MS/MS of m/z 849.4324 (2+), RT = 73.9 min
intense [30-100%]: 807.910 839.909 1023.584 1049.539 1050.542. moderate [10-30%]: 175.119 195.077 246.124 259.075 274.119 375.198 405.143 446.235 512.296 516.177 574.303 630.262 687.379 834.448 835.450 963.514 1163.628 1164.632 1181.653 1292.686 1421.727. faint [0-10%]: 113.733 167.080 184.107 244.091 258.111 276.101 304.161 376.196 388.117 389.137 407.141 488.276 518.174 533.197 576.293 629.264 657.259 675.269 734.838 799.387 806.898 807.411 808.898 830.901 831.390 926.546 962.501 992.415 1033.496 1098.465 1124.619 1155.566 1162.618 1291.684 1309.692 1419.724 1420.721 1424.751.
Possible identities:
* SWDQGTPPLEVLAER, probability 99%
Elemental formula: C75H116N20O25 | Calculated mass: 1696.8420 Da | Share of listed intensity explained: 37% | Backbone bonds with an ion: 10 of 14 | Protein match: [F-actin]-monooxygenase MICAL2 (Mical2, Q8BML1) | Protein positions: 427-441 | Protein's organism: Mus musculus | Measured neutral mass: 1696.850 Da
Annotated peaks: y1 = 175.12, a2 = 246.12, b2 = 274.12, y2 = 304.16, y3 = 375.20, y4 = 488.28, y9^2 = 512.30, b6-H2O = 657.26, b6 = 675.27, y8 = 926.55, y9 = 1023.58, y10 = 1124.62, y11-H2O = 1163.63, y11-NH3 = 1164.63, y11 = 1181.65, y12-H2O = 1291.68, y12-NH3 = 1292.69, y12 = 1309.69, y13 = 1424.75

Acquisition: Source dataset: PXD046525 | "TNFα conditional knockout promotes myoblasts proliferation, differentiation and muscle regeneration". Source organism: Mus musculus. The enzyme used for digestion was trypsin. MS instrument: Orbitrap Exploris 480 | fragmentation: HCD.